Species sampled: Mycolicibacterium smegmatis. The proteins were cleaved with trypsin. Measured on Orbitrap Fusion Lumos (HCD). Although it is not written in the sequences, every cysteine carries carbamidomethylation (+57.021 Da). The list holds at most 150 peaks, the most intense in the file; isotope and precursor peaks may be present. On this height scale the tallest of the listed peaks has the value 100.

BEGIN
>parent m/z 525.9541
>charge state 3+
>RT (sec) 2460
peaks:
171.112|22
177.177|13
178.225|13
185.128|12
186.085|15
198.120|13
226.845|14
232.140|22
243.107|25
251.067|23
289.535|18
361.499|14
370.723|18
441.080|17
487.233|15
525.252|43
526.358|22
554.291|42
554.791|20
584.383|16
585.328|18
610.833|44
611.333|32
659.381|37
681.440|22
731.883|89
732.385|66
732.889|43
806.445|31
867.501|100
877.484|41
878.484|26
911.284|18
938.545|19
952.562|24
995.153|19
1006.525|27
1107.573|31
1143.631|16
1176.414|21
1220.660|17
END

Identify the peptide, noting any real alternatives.
1. IGGQLTEAFADKLGR, probability 0.99

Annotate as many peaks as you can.
- y14^2+, 731.883
- y14^2+ M+1, 732.385
- y11^2+, 610.833
- y14^2+ M+2, 732.889
- y10^2+, 554.291
- y8, 877.484
- y6, 659.381
- y11^2+ M+1, 611.333
- y10, 1107.573
- y7, 806.445
- y9, 1006.525
- y8 M+1, 878.484
- int GGQ, 243.107
- b2, 171.112
- y2, 232.140
- y10^2+ M+1, 554.791
- y11, 1220.660
- int GQ, 186.085